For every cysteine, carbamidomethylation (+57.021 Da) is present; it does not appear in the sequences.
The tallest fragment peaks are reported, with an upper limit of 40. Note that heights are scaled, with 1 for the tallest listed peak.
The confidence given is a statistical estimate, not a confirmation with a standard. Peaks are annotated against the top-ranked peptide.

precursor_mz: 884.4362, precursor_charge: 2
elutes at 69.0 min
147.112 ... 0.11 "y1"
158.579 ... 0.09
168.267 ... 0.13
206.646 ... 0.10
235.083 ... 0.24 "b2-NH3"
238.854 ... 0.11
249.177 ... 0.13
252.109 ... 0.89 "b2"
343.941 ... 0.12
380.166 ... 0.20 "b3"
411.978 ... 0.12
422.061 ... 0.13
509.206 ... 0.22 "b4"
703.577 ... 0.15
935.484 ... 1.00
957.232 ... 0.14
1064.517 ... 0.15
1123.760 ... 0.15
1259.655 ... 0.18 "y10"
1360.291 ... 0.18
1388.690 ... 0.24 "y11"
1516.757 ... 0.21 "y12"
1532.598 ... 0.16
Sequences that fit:
1. NHQEIEENYHTLIK 0.90
Modifications: none
Precursor neutral mass: 1766.858 Da

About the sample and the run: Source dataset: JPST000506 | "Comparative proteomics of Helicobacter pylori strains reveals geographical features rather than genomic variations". Experimental condition: organism: Helicobacter pylori. The protein sample was treated with trypsin for digestion.